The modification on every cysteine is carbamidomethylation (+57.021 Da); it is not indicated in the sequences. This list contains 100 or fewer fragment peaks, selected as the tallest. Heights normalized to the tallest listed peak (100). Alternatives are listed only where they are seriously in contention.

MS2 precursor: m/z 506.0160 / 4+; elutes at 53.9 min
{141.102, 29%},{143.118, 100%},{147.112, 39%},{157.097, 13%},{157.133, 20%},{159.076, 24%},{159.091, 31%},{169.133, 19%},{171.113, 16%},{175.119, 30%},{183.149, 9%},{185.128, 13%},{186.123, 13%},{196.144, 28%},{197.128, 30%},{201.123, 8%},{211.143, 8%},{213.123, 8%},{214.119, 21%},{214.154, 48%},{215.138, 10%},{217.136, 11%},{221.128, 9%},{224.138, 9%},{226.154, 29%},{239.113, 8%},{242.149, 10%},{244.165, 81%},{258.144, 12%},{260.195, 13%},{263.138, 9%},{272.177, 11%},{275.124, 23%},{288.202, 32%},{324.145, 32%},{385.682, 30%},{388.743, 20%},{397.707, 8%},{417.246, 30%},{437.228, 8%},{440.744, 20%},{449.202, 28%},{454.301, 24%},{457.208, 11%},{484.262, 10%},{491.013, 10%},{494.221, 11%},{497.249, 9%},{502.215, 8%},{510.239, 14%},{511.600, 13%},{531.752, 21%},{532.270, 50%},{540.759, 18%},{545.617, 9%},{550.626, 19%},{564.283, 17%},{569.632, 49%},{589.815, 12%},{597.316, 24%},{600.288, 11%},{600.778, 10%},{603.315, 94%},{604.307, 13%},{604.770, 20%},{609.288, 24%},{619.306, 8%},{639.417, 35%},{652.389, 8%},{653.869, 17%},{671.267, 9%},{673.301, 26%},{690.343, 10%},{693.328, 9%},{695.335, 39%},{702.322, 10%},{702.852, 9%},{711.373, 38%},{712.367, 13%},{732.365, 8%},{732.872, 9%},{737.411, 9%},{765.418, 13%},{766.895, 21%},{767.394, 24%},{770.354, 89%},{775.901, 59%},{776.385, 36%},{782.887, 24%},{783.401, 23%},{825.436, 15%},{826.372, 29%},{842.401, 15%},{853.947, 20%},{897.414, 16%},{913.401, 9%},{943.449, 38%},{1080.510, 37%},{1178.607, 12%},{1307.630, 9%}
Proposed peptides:
- [Carbamyl]-GITGVEDKESWHGKPLPK - 0.99
Modified residues: carbamylation on the N-terminus; Formula: C90H141N25O28; Precursor error: -1.4 ppm; Bonds covered: 12 of 17; From protein: Transketolase (TKT, P29401); Protein positions: 247-264; Species: Homo sapiens; Order taken from the database: G1-I2, E9-W11, G13-K14, P15-L16
Interpreted peaks: 603.32 is y16+++, 244.17 is y2, 775.90 is y13++, 569.63 is y15+++, 147.11 is y1, 711.37 is y12++, 639.42 is y6, 159.09 is immonium W, 226.15 is y2-H2O, 767.39 is y13-NH3++, 454.30 is y4, 214.12 is b2, 766.90 is y13-H2O++, 388.74 is y7++, 853.95 is y15++, 550.63 is y14+++, 653.87 is y11++, 825.44 is y14++, 186.12 is a2, 589.82 is y10++, 258.14 is int TGV, 502.22 is int EDKE

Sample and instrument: organism=Homo sapiens. Conditions of this sample: material: lung tissue; clinical group: lung adenocarcinoma tumor; method: nanoLC-MS/MS, Q Exactive Plus, data-dependent, label-free. Protease: trypsin. MS/MS fragmentation: HCD.